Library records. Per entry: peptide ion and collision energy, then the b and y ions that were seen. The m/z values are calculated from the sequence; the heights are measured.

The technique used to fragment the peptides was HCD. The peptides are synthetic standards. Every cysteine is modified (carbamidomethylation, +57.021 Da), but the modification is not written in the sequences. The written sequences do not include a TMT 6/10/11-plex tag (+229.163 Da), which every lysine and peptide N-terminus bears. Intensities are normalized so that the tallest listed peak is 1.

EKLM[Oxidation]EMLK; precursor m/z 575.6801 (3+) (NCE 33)
1. 358.7390	0.57 <b2^2>
2. 376.2757	1.00 <y1>
3. 415.2810	0.71 <b3^2>
4. 488.7987	0.45 <b4^2>
5. 489.3598	0.77 <y2>
6. 553.3200	0.82 <b5^2>
7. 618.8403	0.53 <b6^2>
8. 620.4003	0.79 <y3>
9. 675.3823	0.43 <b7^2>
10. 683.9138	0.24 <y7^2>
11. 749.4429	0.66 <y4>

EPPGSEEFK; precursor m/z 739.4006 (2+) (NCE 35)
1. 359.2128	1.00 <b1>
2. 376.2757	0.25 <y1>
3. 456.2656	0.14 <b2>
4. 511.7714	0.32 <y7^2>
5. 523.3442	0.27 <y2>
6. 560.2978	0.88 <y8^2>
7. 610.3398	0.02 <b4>
8. 652.3867	0.14 <y3>
9. 697.3718	0.01 <b5>
10. 781.4293	0.05 <y4>
11. 826.4144	0.02 <b6>
12. 868.4614	0.06 <y5>
13. 925.4828	0.14 <y6>
14. 955.4570	0.03 <b7>
15. 1022.5356	0.19 <y7>
16. 1119.5884	0.38 <y8>

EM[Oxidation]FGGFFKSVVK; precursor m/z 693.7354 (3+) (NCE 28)
1. 359.2128	0.67 <b1>
2. 376.2757	1.00 <y1>
3. 475.3441	0.80 <y2>
4. 506.2482	0.15 <b2>
5. 509.8549	0.25 <y5^2>
6. 574.4125	0.26 <y3>
7. 583.3891	0.32 <y6^2>
8. 653.3166	0.14 <b3>
9. 656.9233	0.09 <y7^2>
10. 661.4446	0.77 <y4>
11. 685.4340	0.23 <y8^2>
12. 709.8808	0.81 <b8^2>
13. 713.9448	0.67 <y9^2>
14. 753.3968	0.38 <b9^2>
15. 787.4789	0.39 <y10^2>
16. 802.9310	0.40 <b10^2>
17. 852.4652	0.28 <b11^2>
18. 860.9966	0.40 <y11^2>

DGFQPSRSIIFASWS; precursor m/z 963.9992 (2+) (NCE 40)
1. 292.1292	0.13 <y2>
2. 345.1971	0.54 <b1>
3. 379.1612	0.02 <y3>
4. 402.2186	0.30 <b2>
5. 509.2694	0.19 <b7^2>
6. 549.2870	0.44 <b3>
7. 552.7854	0.27 <b8^2>
8. 609.3275	0.31 <b9^2>
9. 665.8694	0.37 <b10^2>
10. 677.3456	1.00 <b4>
11. 739.4037	0.43 <b11^2>
12. 774.3984	0.05 <b5>
13. 774.9222	0.24 <b12^2>
14. 818.4382	0.10 <b13^2>
15. 861.4304	0.11 <b6>
16. 911.4779	0.04 <b14^2>
17. 1104.5636	0.03 <b8>
18. 1153.6000	0.03 <y10>
19. 1217.6476	0.03 <b9>
20. 1250.6528	0.11 <y11>
21. 1330.7317	0.04 <b10>
22. 1477.8000	0.03 <b11>
23. 1582.8013	0.07 <y14>

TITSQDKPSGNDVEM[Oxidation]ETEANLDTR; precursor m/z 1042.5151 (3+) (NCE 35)
1. 175.1190	0.11 <y1>
2. 276.1666	1.00 <y2>
3. 331.2179	0.21 <b1>
4. 391.1936	0.03 <y3>
5. 444.3019	0.14 <b2>
6. 504.2776	0.02 <y4>
7. 545.3496	0.09 <b3>
8. 616.8661	0.19 <b7^2>
9. 618.3206	0.03 <y5>
10. 632.3817	0.05 <b4>
11. 665.3926	0.02 <b8^2>
12. 689.3577	0.12 <y6>
13. 708.9086	0.04 <b9^2>
14. 737.4193	0.02 <b10^2>
15. 760.4402	0.05 <b5>
16. 794.4408	0.06 <b11^2>
17. 818.4003	0.06 <y7>
18. 851.9542	0.41 <b12^2>
19. 875.4672	0.47 <b6>
20. 901.4885	0.10 <b13^2>
21. 919.4479	0.09 <y8>
22. 966.0098	0.16 <b14^2>
23. 1039.5275	0.02 <b15^2>
24. 1048.4906	0.07 <y9>
25. 1104.0487	0.01 <b16^2>
26. 1126.0392	0.03 <y18^2>
27. 1195.5260	0.01 <y10>
28. 1219.0939	0.01 <b18^2>
29. 1232.7251	0.05 <b7>
30. 1324.5685	0.01 <y11>
31. 1341.6217	0.01 <y22^2>
32. 1423.6370	0.02 <y12>
33. 1425.6895	0.02 <b22^2>
34. 1702.9012	0.01 <b12>

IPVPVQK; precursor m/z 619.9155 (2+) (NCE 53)
1. 343.2543	1.00 <b1>
2. 376.2757	0.74 <y1>
3. 440.3070	0.21 <b2>
4. 504.3343	0.59 <y2>
5. 539.3754	0.08 <b3>
6. 603.4027	0.23 <y3>
7. 700.4555	0.40 <y4>
8. 799.5239	0.03 <y5>
9. 896.5767	0.01 <y6>

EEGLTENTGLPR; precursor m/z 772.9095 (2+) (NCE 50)
1. 175.1190	0.90 <y1>
2. 272.1717	0.65 <y2>
3. 359.2128	0.78 <b1>
4. 385.2558	0.08 <y3>
5. 442.2773	0.17 <y4>
6. 488.2554	0.56 <b2>
7. 543.3250	0.06 <y5>
8. 545.2769	1.00 <b3>
9. 657.3679	0.11 <y6>
10. 658.3609	0.58 <b4>
11. 759.4086	0.26 <b5>
12. 887.4581	0.04 <y8>
13. 888.4512	0.18 <b6>
14. 1002.4941	0.08 <b7>

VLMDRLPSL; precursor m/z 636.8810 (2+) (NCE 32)
1. 132.1019	0.03 <y1>
2. 219.1339	0.09 <y2>
3. 316.1867	0.89 <y3>
4. 329.2386	0.61 <b1>
5. 422.7492	1.00 <b5^2>
6. 429.2708	0.11 <y4>
7. 442.3227	0.24 <b2>
8. 479.2913	0.47 <b6^2>
9. 527.8177	0.10 <b7^2>
10. 573.3632	0.17 <b3>
11. 585.3719	0.69 <y5>
12. 688.3901	0.53 <b4>
13. 700.3988	0.07 <y6>
14. 831.4393	0.23 <y7>
15. 844.4912	0.06 <b5>
16. 944.5234	0.54 <y8>
17. 957.5753	0.04 <b6>

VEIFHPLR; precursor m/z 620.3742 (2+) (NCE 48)
1. 175.1190	0.54 <y1>
2. 288.2030	0.03 <y2>
3. 329.2386	0.29 <b1>
4. 385.2558	0.25 <y3>
5. 428.2499	0.02 <b5^2>
6. 458.2812	1.00 <b2>
7. 522.3147	0.07 <y4>
8. 533.3184	0.02 <b7^2>
9. 571.3653	0.47 <b3>
10. 669.3831	0.05 <y5>
11. 718.4337	0.24 <b4>
12. 782.4672	0.05 <y6>
13. 855.4926	0.02 <b5>
14. 911.5098	0.03 <y7>